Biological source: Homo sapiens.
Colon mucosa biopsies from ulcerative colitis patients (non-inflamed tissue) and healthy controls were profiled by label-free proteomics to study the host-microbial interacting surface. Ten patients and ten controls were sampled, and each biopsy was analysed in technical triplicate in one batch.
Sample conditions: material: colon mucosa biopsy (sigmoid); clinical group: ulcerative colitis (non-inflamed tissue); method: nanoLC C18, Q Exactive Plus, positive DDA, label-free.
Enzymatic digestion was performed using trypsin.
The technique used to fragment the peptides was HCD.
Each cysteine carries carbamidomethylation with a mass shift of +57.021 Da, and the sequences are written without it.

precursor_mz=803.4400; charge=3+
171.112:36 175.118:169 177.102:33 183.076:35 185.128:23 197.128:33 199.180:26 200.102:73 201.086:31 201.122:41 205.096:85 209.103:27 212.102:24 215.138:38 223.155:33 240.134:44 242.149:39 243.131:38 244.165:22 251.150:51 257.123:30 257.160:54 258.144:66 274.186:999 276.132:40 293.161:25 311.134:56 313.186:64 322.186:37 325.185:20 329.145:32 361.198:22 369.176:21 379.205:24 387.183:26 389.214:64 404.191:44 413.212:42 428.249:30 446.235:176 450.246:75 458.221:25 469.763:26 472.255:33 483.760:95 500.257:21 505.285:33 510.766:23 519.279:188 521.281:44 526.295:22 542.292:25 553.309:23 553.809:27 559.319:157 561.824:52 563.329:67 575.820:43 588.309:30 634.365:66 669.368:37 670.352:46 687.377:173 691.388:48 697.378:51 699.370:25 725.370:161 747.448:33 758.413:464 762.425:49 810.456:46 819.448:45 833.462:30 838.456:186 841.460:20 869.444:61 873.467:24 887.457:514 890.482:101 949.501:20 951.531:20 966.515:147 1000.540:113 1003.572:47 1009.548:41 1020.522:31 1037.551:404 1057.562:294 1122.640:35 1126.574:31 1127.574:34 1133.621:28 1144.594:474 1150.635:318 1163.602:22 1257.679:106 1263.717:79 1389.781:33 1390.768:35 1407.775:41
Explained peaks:
| m/z | ion |
|---|---|
| 175.118 | y(1) +R |
| 274.186 | y(2) +V |
| 389.214 | y(3) +D |
| 446.235 | y(4) +G |
| 559.319 | y(5) +L |
| 687.377 | y(6) +Q |
| 758.413 | y(7) +A |
| 887.457 | y(8) +E |
| 1000.540 | y(9) +I |
| 1057.562 | y(10) +G |
| 1144.594 | y(11) +S |
| 1257.679 | y(12) +I |
| 205.096 | b(2) +FG |
| 276.132 | b(3) +A |
| 404.191 | b(4) +Q |
| 588.309 | b(6) +LA |
| 725.370 | b(7) +H |
| 838.456 | b(8) +I |
| 966.515 | b(9) +Q |
| 483.760 | b(9)^2 |
| 1037.551 | b(10) +A |
| 519.279 | b(10)^2 |
| 1150.635 | b(11) +L |
| 575.820 | b(11)^2 |
| 1263.717 | b(12) +I |
| 1407.775 | b(14) +SG |
| 257.160 | y(2)-17 |
| 542.292 | y(5)-17 |
| 669.368 | y(6)-18 |
| 670.352 | y(6)-17 |
| 869.444 | y(8)-18 |
| 1126.574 | y(11)-18 |
| 1127.574 | y(11)-17 |
| 833.462 | y(16)-17^2 |
| 1020.522 | b(10)-17 |
| 510.766 | b(10)-17^2 |
| 177.102 | a(2) |
| 697.378 | a(7) |
| 810.456 | a(8) |
| 1122.640 | a(11) |
| 171.112 | GI internal |
| 183.076 | EA-18 internal |
| 185.128 | LA internal |
| 200.102 | AQ internal |
| 201.086 | EA internal |
| 201.122 | IS internal |
| 209.103 | AH internal |
| 215.138 | IE-28 internal |
| 223.155 | HI-28 internal |
| 240.134 | ISG-18 internal |
| 242.149 | QL internal |
| 243.131 | IE internal |
| 251.150 | HI internal |
| 257.123 | GAQ internal |
| 258.144 | ISG internal |
| 311.134 | EAQ-18 internal |
| 313.186 | AQL internal |
| 322.186 | LAH internal |
| 329.145 | EAQ internal |
| 379.205 | HIQ internal |
| 450.246 | QLAH internal |
Proposed sequence: FGAQLAHIQALISGIEAQLGDVR via the M+1 peak 0.90
Mods: none | Share of listed intensity explained: 84% | Organism: Homo sapiens | Measured neutral mass: 2407.298 Da (M+1 peak)